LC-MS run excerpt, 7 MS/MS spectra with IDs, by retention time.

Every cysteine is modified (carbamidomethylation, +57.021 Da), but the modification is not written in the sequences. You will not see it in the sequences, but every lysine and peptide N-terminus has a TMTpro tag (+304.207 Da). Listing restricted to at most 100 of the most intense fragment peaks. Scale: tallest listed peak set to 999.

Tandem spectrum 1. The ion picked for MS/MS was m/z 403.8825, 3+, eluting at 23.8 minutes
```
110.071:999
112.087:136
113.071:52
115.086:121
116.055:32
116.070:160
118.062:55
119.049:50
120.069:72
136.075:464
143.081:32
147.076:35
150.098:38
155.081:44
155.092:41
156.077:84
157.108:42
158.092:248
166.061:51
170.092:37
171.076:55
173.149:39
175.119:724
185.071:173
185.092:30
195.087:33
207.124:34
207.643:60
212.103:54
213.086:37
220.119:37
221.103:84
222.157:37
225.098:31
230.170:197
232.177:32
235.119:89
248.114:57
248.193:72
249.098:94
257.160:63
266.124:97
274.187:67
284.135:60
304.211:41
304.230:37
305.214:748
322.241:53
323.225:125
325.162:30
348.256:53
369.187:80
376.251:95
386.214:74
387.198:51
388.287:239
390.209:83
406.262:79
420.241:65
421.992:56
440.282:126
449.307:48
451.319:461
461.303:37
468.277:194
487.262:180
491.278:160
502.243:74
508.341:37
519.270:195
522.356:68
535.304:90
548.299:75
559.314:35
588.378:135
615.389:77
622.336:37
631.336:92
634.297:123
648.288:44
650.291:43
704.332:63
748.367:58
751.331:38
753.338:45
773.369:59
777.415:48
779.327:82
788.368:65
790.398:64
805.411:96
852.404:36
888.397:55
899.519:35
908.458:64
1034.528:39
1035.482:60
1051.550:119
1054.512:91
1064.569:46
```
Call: DRDNMVR
Confidence: 0.99
Elemental formula: C42[13C]7H85N15[15N]2O16S
Monoisotopic mass: 1208.6256 Da
Source protein: Plasma membrane calcium-transporting ATPase 4 (Atp2b4, Q6Q477)
Peak annotations: 305.214 (whole tag); 175.119 (y1); 158.092 (y1-NH3); 519.270 (y4); 112.087 (imm(R-NH3)); 634.297 (y5); 805.411 (b4); 502.243 (y4-NH3); 274.187 (y2); 420.241 (b1); 790.398 (y6); 257.160 (y2-NH3); 773.369 (y6-NH3); 212.103 (y5+++); 777.415 (a4); 157.108 (y1-H2O); 559.314 (b2-NH3)

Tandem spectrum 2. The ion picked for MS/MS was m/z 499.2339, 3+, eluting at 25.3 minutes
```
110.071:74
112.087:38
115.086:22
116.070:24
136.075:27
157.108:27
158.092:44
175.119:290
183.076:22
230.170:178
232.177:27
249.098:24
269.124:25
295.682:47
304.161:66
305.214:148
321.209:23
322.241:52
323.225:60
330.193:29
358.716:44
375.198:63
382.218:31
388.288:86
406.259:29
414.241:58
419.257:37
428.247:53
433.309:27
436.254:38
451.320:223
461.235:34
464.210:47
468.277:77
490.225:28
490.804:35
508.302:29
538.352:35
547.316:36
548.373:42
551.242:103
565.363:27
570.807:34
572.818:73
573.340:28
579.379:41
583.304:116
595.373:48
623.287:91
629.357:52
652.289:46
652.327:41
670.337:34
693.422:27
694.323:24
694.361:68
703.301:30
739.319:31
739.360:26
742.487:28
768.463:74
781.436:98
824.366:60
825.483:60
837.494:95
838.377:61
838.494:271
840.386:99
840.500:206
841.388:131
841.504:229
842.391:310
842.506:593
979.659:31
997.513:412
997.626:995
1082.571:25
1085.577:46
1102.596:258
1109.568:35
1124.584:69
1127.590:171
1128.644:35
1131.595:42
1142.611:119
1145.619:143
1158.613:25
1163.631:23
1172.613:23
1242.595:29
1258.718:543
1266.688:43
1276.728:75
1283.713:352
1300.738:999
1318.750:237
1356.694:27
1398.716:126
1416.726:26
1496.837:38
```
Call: YDSSSTSSSDR
Confidence: 0.90
Elemental formula: C53[13C]7H95N15[15N]2O27
Monoisotopic mass: 1494.6759 Da
Source protein: Protein phosphatase 1 regulatory subunit 12A (Ppp1r12a, Q9DBR7)
Peak annotations: 175.119 (y1); 305.214 (whole tag); 583.304 (b2); 551.242 (y5); 468.277 (b1); 464.210 (y4); 652.289 (y6); 158.092 (y1-NH3); 652.327 (b3-H2O); 112.087 (imm(R-NH3)); 670.337 (b3); 739.319 (y7); 136.075 (imm(Y)); 157.108 (y1-H2O); 739.360 (b4-H2O)

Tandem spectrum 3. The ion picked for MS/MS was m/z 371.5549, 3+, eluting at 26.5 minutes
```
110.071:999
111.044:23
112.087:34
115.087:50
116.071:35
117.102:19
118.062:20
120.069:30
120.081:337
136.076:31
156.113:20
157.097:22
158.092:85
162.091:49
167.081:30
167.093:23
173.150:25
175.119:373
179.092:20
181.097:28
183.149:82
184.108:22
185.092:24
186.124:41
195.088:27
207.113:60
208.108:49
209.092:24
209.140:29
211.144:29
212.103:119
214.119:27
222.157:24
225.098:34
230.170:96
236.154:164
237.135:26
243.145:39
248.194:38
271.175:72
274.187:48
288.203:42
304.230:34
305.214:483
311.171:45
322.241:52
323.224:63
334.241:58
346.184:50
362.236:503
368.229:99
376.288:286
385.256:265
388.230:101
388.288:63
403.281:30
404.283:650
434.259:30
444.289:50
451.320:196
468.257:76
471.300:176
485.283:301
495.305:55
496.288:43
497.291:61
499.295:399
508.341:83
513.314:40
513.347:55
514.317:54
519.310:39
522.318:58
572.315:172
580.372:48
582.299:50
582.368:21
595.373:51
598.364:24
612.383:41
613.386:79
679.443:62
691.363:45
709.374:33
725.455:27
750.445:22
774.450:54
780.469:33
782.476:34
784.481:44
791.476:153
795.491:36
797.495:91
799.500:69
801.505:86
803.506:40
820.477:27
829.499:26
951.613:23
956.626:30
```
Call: VHSPNVR
Confidence: 0.99
Elemental formula: C42[13C]7H82N14[15N]2O13
Monoisotopic mass: 1111.6423 Da
Source protein: AMP deaminase 2 (Ampd2, Q9DBT5)
Peak annotations: 110.071 (imm(H)); 404.283 (b1); 305.214 (whole tag); 175.119 (y1); 485.283 (y4); 376.288 (a1); 572.315 (y5); 388.230 (y3); 158.092 (y1-NH3); 468.257 (y4-NH3); 271.175 (b2++); 513.347 (a2); 346.184 (y6-H2O++); 274.187 (y2); 691.363 (y6-H2O); 311.171 (int. PNV); 243.145 (y4++); 112.087 (imm(R-NH3)); 709.374 (y6)
Likely interfering peptide: GHVQPIR/3 at m/z 370.90, with 288.203 (y2); 385.256 (y3); 499.295 (b2); 513.314 (y4); 598.364 (b3); 612.383 (y5)

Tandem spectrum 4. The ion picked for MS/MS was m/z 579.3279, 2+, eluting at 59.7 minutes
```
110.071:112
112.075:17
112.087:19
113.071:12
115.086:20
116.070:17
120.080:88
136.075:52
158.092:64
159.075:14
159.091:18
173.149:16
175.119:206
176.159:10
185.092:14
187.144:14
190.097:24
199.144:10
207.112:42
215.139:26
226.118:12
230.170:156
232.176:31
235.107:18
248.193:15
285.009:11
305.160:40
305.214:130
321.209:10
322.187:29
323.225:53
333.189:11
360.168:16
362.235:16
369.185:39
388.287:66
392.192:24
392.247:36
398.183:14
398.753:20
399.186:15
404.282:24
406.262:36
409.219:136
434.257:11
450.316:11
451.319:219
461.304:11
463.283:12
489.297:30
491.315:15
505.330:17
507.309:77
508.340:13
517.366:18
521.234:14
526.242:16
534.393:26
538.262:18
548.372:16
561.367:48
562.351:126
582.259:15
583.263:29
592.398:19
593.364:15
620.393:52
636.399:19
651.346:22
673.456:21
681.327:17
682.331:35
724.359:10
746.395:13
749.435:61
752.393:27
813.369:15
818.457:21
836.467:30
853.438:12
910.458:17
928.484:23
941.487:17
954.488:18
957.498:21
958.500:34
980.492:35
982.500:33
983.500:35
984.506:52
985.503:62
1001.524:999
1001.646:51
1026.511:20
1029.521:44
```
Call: TTLESFR
Confidence: 0.85
Other candidates: TTIESFR 0.15
The sequence fits with Ile and with Leu.
Elemental formula: C45[13C]7H85N11[15N]2O16
Monoisotopic mass: 1156.6413 Da
Peak annotations (first sequence): 175.119 (y1); 409.219 (y3); 305.214 (whole tag); 120.080 (imm(F)); 507.309 (b2); 158.092 (y1-NH3); 749.435 (b4); 620.393 (b3); 305.160 (y2-NH3); 406.262 (b1); 836.467 (b5); 489.297 (b2-H2O); 322.187 (y2); 752.393 (y6); 392.192 (y3-NH3); 651.346 (y5); 818.457 (b5-H2O); 112.087 (imm(R-NH3)); 592.398 (a3); 538.262 (y4); 521.234 (y4-NH3)

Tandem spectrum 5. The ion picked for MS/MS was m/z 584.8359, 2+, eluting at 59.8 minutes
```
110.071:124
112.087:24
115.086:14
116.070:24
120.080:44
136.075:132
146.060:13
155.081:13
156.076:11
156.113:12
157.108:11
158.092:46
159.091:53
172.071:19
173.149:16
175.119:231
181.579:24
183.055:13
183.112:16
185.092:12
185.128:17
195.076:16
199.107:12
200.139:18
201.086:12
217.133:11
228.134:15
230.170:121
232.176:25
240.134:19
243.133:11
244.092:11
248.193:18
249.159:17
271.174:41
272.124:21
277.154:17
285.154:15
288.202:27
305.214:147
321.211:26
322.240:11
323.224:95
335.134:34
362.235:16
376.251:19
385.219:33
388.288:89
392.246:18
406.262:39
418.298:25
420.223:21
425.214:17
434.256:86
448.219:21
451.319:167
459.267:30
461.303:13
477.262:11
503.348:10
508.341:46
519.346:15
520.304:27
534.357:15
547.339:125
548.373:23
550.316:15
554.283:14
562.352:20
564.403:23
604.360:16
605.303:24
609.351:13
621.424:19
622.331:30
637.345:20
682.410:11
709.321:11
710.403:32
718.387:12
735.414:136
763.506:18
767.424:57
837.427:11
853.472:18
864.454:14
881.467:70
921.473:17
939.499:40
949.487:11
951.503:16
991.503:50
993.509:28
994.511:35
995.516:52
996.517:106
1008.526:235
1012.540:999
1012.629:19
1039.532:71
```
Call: ELYGNIR
Confidence: 0.99
Elemental formula: C46[13C]7H86N12[15N]2O15
Monoisotopic mass: 1167.6573 Da
Source protein: E3 ubiquitin-protein ligase UHRF1 (Uhrf1, Q8VDF2)
Peak annotations: 175.119 (y1); 305.214 (whole tag); 735.414 (y6); 136.075 (imm(Y)); 547.339 (b2); 434.256 (b1); 881.467 (b5); 767.424 (b4); 158.092 (y1-NH3); 271.174 (y2-NH3); 406.262 (a1); 335.134 (int. YGN); 385.219 (y3-NH3); 710.403 (b3); 622.331 (y5); 459.267 (y4); 288.202 (y2); 605.303 (y5-NH3); 112.087 (imm(R-NH3)); 448.219 (int. LYGN); 853.472 (a5); 519.346 (a2); 285.154 (int. GNI); 718.387 (y6-NH3); 157.108 (y1-H2O); 682.410 (a3)

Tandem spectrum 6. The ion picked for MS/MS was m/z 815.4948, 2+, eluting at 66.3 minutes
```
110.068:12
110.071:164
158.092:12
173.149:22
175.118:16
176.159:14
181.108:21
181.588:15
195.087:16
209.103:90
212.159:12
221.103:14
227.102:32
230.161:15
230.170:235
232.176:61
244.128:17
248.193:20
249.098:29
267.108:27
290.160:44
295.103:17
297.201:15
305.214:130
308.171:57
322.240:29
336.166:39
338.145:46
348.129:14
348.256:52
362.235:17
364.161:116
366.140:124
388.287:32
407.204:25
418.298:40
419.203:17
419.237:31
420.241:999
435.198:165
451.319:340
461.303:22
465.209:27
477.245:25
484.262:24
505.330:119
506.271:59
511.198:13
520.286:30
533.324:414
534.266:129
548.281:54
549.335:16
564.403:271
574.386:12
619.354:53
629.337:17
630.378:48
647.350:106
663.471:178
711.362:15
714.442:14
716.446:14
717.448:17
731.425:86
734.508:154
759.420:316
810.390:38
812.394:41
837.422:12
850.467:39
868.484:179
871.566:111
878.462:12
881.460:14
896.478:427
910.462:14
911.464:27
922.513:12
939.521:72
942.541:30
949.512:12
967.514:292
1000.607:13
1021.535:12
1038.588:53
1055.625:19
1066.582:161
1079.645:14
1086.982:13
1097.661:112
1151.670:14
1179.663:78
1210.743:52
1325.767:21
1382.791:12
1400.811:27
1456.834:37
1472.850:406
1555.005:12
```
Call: DLPEHAVLK
Confidence: 0.99
Elemental formula: C62[13C]14H126N14[15N]4O20
Monoisotopic mass: 1628.9747 Da
Source protein: Heterogeneous nuclear ribonucleoprotein U (Hnrnpu, Q8VEK3)
Peak annotations: 420.241 (b1); 896.478 (b5); 533.324 (b2); 451.319 (y1); 759.420 (b4); 967.514 (b6); 564.403 (y2); 868.484 (a5); 663.471 (y3); 435.198 (int. PEHA); 110.071 (imm(H)); 1066.582 (b7); 734.508 (y4); 305.214 (whole tag); 534.266 (int. PEHAV); 505.330 (a2); 364.161 (int. PEH); 1097.661 (y7); 871.566 (y5); 647.350 (int. PEHAVL); 209.103 (int. HA); 731.425 (a4); 1179.663 (b8); 939.521 (a6); 308.171 (int. HAV); 1038.588 (a7); 1210.743 (y8); 630.378 (b3); 338.145 (int. EHA); 227.102 (int. PE); 249.098 (int. EH-H2O); 267.108 (int. EH); 477.245 (int. LPEH); 484.262 (b6++); 181.108 (int. HA-CO); 549.335 (y7++); 1079.645 (y7-H2O); 1151.670 (a8); 1000.607 (y6); 878.462 (b5-H2O); 949.512 (b6-H2O)

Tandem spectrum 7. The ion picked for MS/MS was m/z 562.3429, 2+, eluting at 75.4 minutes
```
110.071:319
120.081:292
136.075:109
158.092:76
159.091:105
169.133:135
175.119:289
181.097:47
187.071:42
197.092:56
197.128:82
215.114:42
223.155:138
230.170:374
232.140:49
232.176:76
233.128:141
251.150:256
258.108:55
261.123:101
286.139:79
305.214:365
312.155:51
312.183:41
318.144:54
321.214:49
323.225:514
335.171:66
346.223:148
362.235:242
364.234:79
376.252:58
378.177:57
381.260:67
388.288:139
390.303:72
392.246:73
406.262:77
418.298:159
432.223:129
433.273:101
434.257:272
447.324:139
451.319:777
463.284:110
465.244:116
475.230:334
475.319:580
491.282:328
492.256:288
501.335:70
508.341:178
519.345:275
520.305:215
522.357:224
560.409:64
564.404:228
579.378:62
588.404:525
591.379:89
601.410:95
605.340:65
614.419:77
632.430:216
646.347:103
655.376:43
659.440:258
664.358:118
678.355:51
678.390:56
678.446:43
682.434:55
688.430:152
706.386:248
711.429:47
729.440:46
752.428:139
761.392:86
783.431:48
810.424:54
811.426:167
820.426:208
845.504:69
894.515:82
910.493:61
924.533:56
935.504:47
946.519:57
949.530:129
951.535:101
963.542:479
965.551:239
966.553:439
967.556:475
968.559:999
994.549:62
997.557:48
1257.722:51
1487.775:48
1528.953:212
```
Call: ITIPYGR
Confidence: 0.90
Elemental formula: C46[13C]7H87N11[15N]2O13
Monoisotopic mass: 1122.6722 Da
Source protein: Nuclear RNA export factor 1 (Nxf1, Q99JX7)
Peak annotations: 305.214 (whole tag); 475.230 (y4-NH3); 175.119 (y1); 492.256 (y4); 519.345 (b2); 706.386 (y6); 632.430 (b3); 418.298 (b1); 136.075 (imm(Y)); 614.419 (b3-H2O); 158.092 (y1-NH3); 390.303 (a1); 501.335 (b2-H2O); 605.340 (y5); 378.177 (y3-NH3); 232.140 (y2); 215.114 (y2-NH3)
Likely interfering peptide: GASGSFVVVQK/3 at m/z 563.01, with 433.273 (b2); 451.319 (y1); 520.305 (b3); 579.378 (y2); 664.358 (b5); 678.446 (y3); 811.426 (b6); 910.493 (b7)

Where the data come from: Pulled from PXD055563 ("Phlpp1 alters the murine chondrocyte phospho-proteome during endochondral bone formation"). The sample is from Mus musculus. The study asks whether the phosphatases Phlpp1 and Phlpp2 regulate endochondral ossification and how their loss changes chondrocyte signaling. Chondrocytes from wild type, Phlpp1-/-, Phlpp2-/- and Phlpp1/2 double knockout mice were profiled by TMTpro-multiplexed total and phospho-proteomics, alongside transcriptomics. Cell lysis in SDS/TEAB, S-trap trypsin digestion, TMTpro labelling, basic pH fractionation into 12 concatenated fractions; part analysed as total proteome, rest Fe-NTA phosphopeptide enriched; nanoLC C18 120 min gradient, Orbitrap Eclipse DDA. Experimental condition: material: chondrocytes; extract: total protein (unenriched); fraction: 01. Proteins were subjected to digestion with trypsin.